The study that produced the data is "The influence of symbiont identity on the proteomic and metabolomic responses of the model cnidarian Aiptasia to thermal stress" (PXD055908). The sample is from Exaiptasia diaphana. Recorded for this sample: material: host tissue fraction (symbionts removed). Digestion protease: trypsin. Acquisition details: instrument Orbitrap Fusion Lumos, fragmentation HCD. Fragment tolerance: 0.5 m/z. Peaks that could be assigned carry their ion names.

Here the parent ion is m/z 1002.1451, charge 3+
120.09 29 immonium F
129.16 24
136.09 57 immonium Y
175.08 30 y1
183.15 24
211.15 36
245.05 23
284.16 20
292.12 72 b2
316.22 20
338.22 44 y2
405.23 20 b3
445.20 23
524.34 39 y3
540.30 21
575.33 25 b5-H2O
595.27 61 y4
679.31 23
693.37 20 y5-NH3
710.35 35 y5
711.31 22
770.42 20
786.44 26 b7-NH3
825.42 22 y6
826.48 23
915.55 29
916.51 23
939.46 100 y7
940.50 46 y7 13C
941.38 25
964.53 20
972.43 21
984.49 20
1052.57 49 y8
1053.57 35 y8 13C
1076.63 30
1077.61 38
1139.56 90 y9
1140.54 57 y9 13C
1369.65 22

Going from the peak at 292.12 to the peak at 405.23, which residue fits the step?
Taking the difference yields 113.11, in agreement with leucine or isoleucine (L/I), residue mass 113.08.

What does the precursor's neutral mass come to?
3003.413 Da, from (m/z − 1.00728) × 3.

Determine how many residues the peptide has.
25 residues.

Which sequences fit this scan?
YQLSTPIIFSLDEETQSINDDAWYR
How sure: confident

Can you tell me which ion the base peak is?
At m/z 939.46: y7, corresponding to the last 7 residues (NDDAWYR), charge 1+.

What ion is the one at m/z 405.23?
At m/z 405.23 the ion is b3, which denotes the first 3 residues (YQL), charge 1+.

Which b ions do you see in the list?
b2 and b3.

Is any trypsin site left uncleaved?
None were missed.